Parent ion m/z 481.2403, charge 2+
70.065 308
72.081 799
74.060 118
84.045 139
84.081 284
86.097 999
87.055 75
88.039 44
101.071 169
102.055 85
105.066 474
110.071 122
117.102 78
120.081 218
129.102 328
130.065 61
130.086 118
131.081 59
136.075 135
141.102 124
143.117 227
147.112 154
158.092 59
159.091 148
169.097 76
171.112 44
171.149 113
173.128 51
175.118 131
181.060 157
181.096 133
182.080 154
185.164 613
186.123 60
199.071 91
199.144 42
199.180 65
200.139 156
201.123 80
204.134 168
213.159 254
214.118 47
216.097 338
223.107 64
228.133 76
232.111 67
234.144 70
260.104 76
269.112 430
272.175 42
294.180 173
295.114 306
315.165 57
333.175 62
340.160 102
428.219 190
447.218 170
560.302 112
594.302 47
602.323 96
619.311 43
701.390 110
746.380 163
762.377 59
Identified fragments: Imm-L/I at 86.10; b2 at 216.10; y1-18 at 129.10; Imm-K-17 at 84.08; y3 at 447.22; Imm-Q at 101.07; y5 at 746.38; y1 at 147.11; Imm-W at 159.09; Imm-Q-17 at 84.05; y1-17 at 130.09; y4 at 560.30; b2-17 at 199.07; Imm-N at 87.06; y2 at 333.18; y2-18 at 315.17
Match: SQWLNE(+57.02)K
Probability: 75%

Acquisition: Conditions of this sample: material: liver. Peptides were produced with trypsin as the protease. The experiment used HCD for fragmentation.